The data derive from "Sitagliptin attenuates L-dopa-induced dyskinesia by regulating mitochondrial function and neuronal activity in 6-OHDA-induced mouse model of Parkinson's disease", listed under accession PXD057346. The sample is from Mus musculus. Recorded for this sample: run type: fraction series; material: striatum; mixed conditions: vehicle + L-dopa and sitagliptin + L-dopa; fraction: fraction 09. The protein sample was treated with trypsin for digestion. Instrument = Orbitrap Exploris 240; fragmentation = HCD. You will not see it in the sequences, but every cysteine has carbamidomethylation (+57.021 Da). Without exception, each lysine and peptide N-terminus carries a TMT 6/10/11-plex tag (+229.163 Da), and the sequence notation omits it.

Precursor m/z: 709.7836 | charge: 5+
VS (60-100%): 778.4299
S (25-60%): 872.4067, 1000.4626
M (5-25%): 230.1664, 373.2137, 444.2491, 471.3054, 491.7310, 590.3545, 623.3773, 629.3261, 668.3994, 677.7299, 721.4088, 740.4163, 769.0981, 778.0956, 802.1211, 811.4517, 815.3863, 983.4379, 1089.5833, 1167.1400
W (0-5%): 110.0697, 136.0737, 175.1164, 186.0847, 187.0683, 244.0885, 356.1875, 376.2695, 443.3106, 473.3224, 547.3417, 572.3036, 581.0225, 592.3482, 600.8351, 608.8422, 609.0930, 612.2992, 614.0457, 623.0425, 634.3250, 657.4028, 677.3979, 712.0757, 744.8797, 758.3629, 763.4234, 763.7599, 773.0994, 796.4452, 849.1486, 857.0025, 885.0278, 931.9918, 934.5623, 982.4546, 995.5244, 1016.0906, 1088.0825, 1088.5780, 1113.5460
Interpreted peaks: y1 (175.1164) | y3 (373.2137) | y4 (444.2491) | y5 (572.3036) | y6 (629.3261) | y7 (758.3629) | y8 (815.3863) | y9 (872.4067) | y10 (1000.4626) | y11 (1113.5460) | b3 (471.3054) | b7++ (592.3482) | b9+++ (547.3417) | b10++ (885.0278) | b10+++ (590.3545) | b11++ (934.5623) | b11+++ (623.3773) | b12++ (1016.0906) | b12+++ (677.7299) | b13+++ (721.4088) | b14+++ (740.4163) | b15++ (1167.1400) | b15+++ (778.4299) | b16+++ (811.4517) | b17+++ (849.1486) | y3-NH3 (356.1875) | y6-NH3 (612.2992) | y10-H2O (982.4546) | y10-NH3 (983.4379) | y10-H2O++ (491.7310) | a3 (443.3106) | internal QG (186.0847) | internal GE (187.0683) | internal GGE (244.0885) | imm Y (136.0737) | intact tag (230.1664)
ID: AGIPKEEVKEVYMGNVIQGGEGQAPTR
Conf.: 99%
Next best: -
Modifications: only the fixed ones; Precursor error: -14.4 ppm; Intensity explained: 79%; Bond coverage: 19 of 26; Protein: Acetyl-CoA acetyltransferase, mitochondrial (Acat1, Q8QZT1); Residues: 76-102; Measured neutral mass: 3543.882 Da; Residues whose order the peaks leave open: A1-I3, P4-E7, V8-K9, P25-T26